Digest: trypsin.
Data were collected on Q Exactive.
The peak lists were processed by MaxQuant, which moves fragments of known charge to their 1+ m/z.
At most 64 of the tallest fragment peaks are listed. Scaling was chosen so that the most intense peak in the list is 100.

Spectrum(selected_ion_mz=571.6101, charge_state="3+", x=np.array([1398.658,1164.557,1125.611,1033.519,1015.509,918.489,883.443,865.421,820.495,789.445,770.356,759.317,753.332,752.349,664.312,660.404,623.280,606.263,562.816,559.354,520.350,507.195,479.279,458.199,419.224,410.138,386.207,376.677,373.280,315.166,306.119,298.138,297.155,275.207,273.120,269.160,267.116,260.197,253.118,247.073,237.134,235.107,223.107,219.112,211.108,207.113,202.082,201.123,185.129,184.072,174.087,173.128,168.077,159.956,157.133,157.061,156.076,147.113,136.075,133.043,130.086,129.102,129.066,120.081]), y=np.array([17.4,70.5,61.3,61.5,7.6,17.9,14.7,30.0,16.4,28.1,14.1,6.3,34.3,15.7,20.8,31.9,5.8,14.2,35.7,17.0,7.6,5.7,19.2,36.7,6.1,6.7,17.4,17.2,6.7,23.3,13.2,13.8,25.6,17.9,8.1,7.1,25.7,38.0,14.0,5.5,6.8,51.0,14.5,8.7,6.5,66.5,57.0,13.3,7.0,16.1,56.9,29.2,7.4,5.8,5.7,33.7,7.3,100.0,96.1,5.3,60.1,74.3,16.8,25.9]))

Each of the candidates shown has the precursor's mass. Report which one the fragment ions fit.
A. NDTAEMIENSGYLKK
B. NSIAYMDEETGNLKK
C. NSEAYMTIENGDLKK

B; NSIAYMDEETGNLKK.

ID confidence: 99%
Fragment assignments:
129.102 y1-H2O+
130.086 y1-NH3+
136.075 immonium Y
147.113 y1+
157.133 int IA-CO
173.128 int SI-CO
174.087 a2+
184.072 b2-H2O+
185.129 int IA
201.123 int SI
202.082 b2+
207.113 int AY-CO
235.107 int AY
247.073 int MD
273.120 int TGN
275.207 y2+
297.155 b3-H2O+
298.138 b3-NH3+
315.166 b3+
386.207 b4+
410.138 int YMD
559.354 y5+
660.404 y6+
664.312 y11++
789.445 y7+
918.489 y8+
1015.509 y9-H2O+
1033.519 y9+
1164.557 y10+
1398.658 y12+